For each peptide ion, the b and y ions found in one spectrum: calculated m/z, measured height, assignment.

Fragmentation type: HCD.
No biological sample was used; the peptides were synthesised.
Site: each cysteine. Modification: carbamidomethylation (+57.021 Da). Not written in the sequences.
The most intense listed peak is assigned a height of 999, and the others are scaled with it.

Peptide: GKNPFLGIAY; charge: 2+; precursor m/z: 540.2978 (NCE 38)
peak 182.081 999 (y1) / peak 186.124 131 (b2) / peak 253.118 473 (y2) / peak 300.167 97 (b3) / peak 357.700 6 (b7(2+)) / peak 366.202 3 (y3) / peak 397.219 12 (b4) / peak 414.242 12 (b8(2+)) / peak 423.224 6 (y4) / peak 536.308 4 (y5) /
peak 544.288 24 (b5) / peak 657.372 56 (b6) / peak 683.376 8 (y6) / peak 714.393 224 (b7) / peak 780.429 7 (y7) / peak 827.477 90 (b8) / peak 898.515 24 (b9)

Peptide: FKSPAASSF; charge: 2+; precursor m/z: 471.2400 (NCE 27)
peak 166.086 999 (y1) / peak 253.118 760 (y2) / peak 266.150 10 (b5(2+)) / peak 276.171 232 (b2) / peak 301.668 39 (b6(2+)) / peak 340.150 94 (y3) / peak 345.184 62 (b7(2+)) / peak 363.203 101 (b3) / peak 388.701 30 (b8(2+)) / peak 397.706 6 (y8(2+)) /
peak 411.187 25 (y4) / peak 460.255 14 (b4) / peak 482.225 10 (y5) / peak 531.293 66 (b5) / peak 579.277 79 (y6) / peak 602.330 244 (b6) / peak 666.309 178 (y7) / peak 689.362 310 (b7) / peak 776.394 314 (b8) / peak 794.404 97 (y8)

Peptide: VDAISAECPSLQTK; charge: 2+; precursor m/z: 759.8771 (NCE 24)
peak 147.113 33 (y1) / peak 215.103 159 (b2) / peak 248.160 119 (y2) / peak 286.140 806 (b3) / peak 376.219 90 (y3) / peak 399.224 202 (b4) / peak 417.213 4 (y7(2+)) / peak 481.734 6 (y8(2+)) / peak 486.256 67 (b5) / peak 489.303 32 (y4) /
peak 517.253 12 (y9(2+)) / peak 557.293 61 (b6) / peak 560.769 39 (y10(2+)) / peak 576.335 20 (y5) / peak 617.311 86 (y11(2+)) / peak 652.829 50 (y12(2+)) / peak 673.388 378 (y6) / peak 686.336 66 (b7) / peak 710.343 7 (y13(2+)) / peak 833.419 321 (y7) /
peak 846.366 55 (b8) / peak 943.419 3 (b9) / peak 962.461 326 (y8) / peak 1030.451 7 (b10) / peak 1033.498 301 (y9) / peak 1120.530 999 (y10) / peak 1143.535 17 (b11) / peak 1233.614 81 (y11) / peak 1271.594 17 (b12) / peak 1304.651 25 (y12) /
peak 1372.641 8 (b13) / peak 1419.678 8 (y13)

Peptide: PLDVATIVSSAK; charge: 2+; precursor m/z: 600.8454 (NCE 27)
peak 147.113 74 (y1) / peak 211.144 437 (b2) / peak 305.182 26 (y3) / peak 326.171 459 (b3) / peak 392.214 84 (y4) / peak 425.239 247 (b4) / peak 491.282 100 (y5) / peak 496.277 155 (b5) / peak 597.324 38 (b6) / peak 604.366 75 (y6) /
peak 705.414 310 (y7) / peak 710.408 23 (b7) / peak 776.451 624 (y8) / peak 875.520 229 (y9) / peak 990.547 999 (y10) / peak 1103.631 249 (y11)

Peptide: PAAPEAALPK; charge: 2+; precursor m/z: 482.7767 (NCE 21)
peak 147.113 33 (y1) / peak 169.097 614 (b2) / peak 240.134 932 (b3) / peak 244.166 330 (y2) / peak 337.187 18 (b4) / peak 357.250 31 (y3) / peak 363.213 89 (y7(2+)) / peak 398.732 224 (y8(2+)) / peak 466.230 35 (b5) / peak 499.324 20 (y5) /
peak 608.304 74 (b7) / peak 628.366 34 (y6) / peak 721.388 162 (b8) / peak 725.419 999 (y7) / peak 796.456 573 (y8) / peak 867.493 252 (y9)

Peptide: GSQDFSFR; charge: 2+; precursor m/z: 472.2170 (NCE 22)
peak 145.061 178 (b2) / peak 175.119 73 (y1) / peak 273.119 50 (b3) / peak 278.648 34 (y4(2+)) / peak 322.187 129 (y2) / peak 388.146 142 (b4) / peak 400.190 546 (y6(2+)) / peak 409.219 423 (y3) / peak 443.706 121 (y7(2+)) / peak 535.215 78 (b5) /
peak 556.288 438 (y4) / peak 622.247 14 (b6) / peak 671.315 999 (y5) / peak 769.315 5 (b7) / peak 799.373 303 (y6)

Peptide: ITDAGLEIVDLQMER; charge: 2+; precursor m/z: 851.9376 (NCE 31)
peak 175.119 147 (y1) / peak 215.139 180 (b2) / peak 304.162 56 (y2) / peak 330.166 265 (b3) / peak 401.203 74 (b4) / peak 435.202 113 (y3) / peak 458.225 343 (b5) / peak 563.261 152 (y4) / peak 571.309 116 (b6) / peak 676.345 405 (y5) /
peak 700.351 165 (b7) / peak 791.372 520 (y6) / peak 795.396 34 (y14(2+)) / peak 813.435 41 (b8) / peak 890.440 869 (y7) / peak 1003.524 747 (y8) / peak 1027.531 22 (b10) / peak 1132.567 999 (y9) / peak 1245.651 255 (y10) / peak 1302.672 591 (y11) /
peak 1373.709 132 (y12) / peak 1488.736 212 (y13) / peak 1589.784 29 (y14)

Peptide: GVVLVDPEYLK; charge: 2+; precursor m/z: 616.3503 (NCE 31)
peak 147.113 682 (y1) / peak 157.097 354 (b2) / peak 256.166 955 (b3) / peak 260.197 155 (y2) / peak 369.250 152 (b4) / peak 423.260 127 (y3) / peak 649.356 999 (y5) / peak 764.383 471 (y6) / peak 863.451 739 (y7) / peak 976.535 565 (y8) /
peak 1075.603 203 (y9)

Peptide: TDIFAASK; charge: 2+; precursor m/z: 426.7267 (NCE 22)
peak 147.113 35 (y1) / peak 217.082 702 (b2) / peak 234.145 55 (y2) / peak 305.182 67 (y3) / peak 318.689 83 (y6(2+)) / peak 330.166 173 (b3) / peak 376.219 230 (y4) / peak 477.234 23 (b4) / peak 523.287 808 (y5) / peak 548.271 19 (b5) /
peak 636.372 999 (y6) / peak 751.398 253 (y7)

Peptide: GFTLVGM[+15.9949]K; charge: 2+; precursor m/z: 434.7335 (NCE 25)
peak 147.113 67 (y1) / peak 205.097 408 (b2) / peak 225.623 4 (y4(2+)) / peak 282.165 52 (y5(2+)) / peak 294.148 50 (y2) / peak 306.145 372 (b3) / peak 332.689 155 (y6(2+)) / peak 351.170 585 (y3) / peak 406.223 33 (y7(2+)) / peak 419.229 66 (b4) /
peak 450.238 999 (y4) / peak 518.297 18 (b5) / peak 563.322 496 (y5) / peak 575.319 1 (b6) / peak 664.370 849 (y6) / peak 722.354 7 (b7)

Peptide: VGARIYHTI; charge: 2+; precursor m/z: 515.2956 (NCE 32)
peak 132.102 220 (y1) / peak 233.150 455 (y2) / peak 399.224 999 (b7(2+)) / peak 449.748 911 (b8(2+)) / peak 660.383 819 (b6) / peak 797.442 702 (b7)

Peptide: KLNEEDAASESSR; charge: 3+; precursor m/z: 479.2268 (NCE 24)
peak 175.095 2 (y3(2+)) / peak 175.119 21 (y1) / peak 239.616 8 (y4(2+)) / peak 242.186 20 (b2) / peak 262.151 44 (y2) / peak 283.132 184 (y5(2+)) / peak 307.661 17 (b5(2+)) / peak 318.651 54 (y6(2+)) / peak 349.183 400 (y3) / peak 354.170 7 (y7(2+)) /
peak 356.229 17 (b3) / peak 365.174 68 (b6(2+)) / peak 400.693 71 (b7(2+)) / peak 411.683 2 (y8(2+)) / peak 436.211 29 (b8(2+)) / peak 478.226 365 (y4) / peak 479.727 68 (b9(2+)) / peak 485.272 41 (b4) / peak 565.258 999 (y5) / peak 587.765 2 (b11(2+)) /
peak 614.314 58 (b5) / peak 636.295 290 (y6) / peak 707.332 36 (y7) / peak 729.341 420 (b6) / peak 800.378 615 (b7) / peak 822.359 21 (y8) / peak 871.416 252 (b8) / peak 958.448 28 (b9) / peak 1087.490 2 (b10)

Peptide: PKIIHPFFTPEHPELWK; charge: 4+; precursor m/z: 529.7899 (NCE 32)
peak 147.113 479 (y1) / peak 226.155 261 (b2) / peak 295.195 136 (b5(2+)) / peak 333.192 195 (y2) / peak 336.689 519 (y5(2+)) / peak 339.239 106 (b3) / peak 343.721 60 (b6(2+)) / peak 405.219 150 (y6(2+)) / peak 417.255 62 (b7(2+)) / peak 446.276 148 (y3) /
peak 452.323 79 (b4) / peak 482.263 146 (b12(3+)) / peak 490.789 61 (b8(2+)) / peak 509.926 999 (y12(3+)) / peak 518.267 603 (y8(2+)) / peak 541.313 134 (b9(2+)) / peak 555.612 202 (y13(3+)) / peak 557.628 95 (b14(3+)) / peak 568.790 200 (y9(2+)) / peak 575.319 108 (y4) /
peak 589.382 563 (b5) / peak 593.307 43 (y14(3+)) / peak 595.323 97 (b15(3+)) / peak 631.002 282 (y15(3+)) / peak 642.325 245 (y10(2+)) / peak 654.361 234 (b11(2+)) / peak 657.349 115 (b16(3+)) / peak 672.372 834 (y5) / peak 673.700 282 (y16(3+)) / peak 715.859 194 (y11(2+)) /
peak 722.890 46 (b12(2+)) / peak 764.385 381 (y12(2+)) / peak 809.430 108 (y6) / peak 832.915 54 (y13(2+)) / peak 835.938 34 (b14(2+)) / peak 889.457 65 (y14(2+)) / peak 892.480 51 (b15(2+)) / peak 938.473 33 (y7) / peak 945.999 26 (y15(2+)) / peak 980.572 26 (b8) /
peak 1035.526 267 (y8) / peak 1081.619 74 (b9) / peak 1136.573 83 (y9) / peak 1283.642 55 (y10) / peak 1307.715 40 (b11)